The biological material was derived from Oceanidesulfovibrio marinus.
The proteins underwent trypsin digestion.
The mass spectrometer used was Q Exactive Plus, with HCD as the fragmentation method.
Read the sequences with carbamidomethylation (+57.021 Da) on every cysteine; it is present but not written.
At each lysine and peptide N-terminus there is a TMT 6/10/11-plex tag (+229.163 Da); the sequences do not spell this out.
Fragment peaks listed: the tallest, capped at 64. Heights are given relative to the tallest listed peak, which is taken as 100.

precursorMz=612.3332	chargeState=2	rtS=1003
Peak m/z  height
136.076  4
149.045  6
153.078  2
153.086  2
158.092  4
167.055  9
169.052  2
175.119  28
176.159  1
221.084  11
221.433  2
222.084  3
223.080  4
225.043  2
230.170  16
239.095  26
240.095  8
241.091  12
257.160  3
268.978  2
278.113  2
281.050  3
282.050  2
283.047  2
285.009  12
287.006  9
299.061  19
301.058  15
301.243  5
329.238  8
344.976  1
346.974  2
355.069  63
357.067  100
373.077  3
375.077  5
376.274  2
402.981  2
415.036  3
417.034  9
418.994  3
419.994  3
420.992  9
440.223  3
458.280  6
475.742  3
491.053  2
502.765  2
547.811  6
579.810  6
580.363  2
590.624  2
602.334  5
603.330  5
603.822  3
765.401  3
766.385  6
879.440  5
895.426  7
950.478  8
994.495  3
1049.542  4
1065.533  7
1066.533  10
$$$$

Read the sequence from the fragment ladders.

Precursor m/z 612.3332 at 2+ works out to 1222.652 Da neutral mass.

y series (read from the C-terminus; start 19.018, water plus a proton):
y1 175.119: +156.101 = R
y? 766.385: +591.266 = unidentified residues
y? 895.426: +129.041 = E
What remains between the final y ion and the whole peptide (MH+)? 328.23 = V with the terminal +229.16

Reading from the N-terminal end, the b series starts at a proton (1.007):
b1 329.238: +328.231 = V with the terminal +229.16
b2 458.280: +129.042 = E
b4 602.334: +144.054 = possibly G + S (order not shown)
b5 765.401: +163.067 = Y
b6 879.440: +114.039 = N
b7 950.478: +71.038 = A
b8 1049.542: +99.064 = V
Last b -> MH+ - H2O (whole peptide): 156.11 = R

That gives VE<144.054>YNAVR; these steps do not settle the rest.

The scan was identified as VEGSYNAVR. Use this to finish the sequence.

144.054 = GS (calculated 144.053)
Peptide mass: 1222.651 Da (calculated).

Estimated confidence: near certain
Labelled peaks:
* 136.076 = imm Y
* 158.092 = y_1-NH3
* 175.119 = y_1
* 230.170 = tag ion
* 257.160 = y_2-NH3
* 301.243 = a_1
* 329.238 = b_1
* 458.280 = b_2
* 602.334 = b_4
* 603.330 = precursor-H2O++
* 603.822 = precursor-NH3++
* 765.401 = b_5
* 766.385 = y_7
* 879.440 = b_6
* 895.426 = y_8
* 950.478 = b_7
* 1049.542 = b_8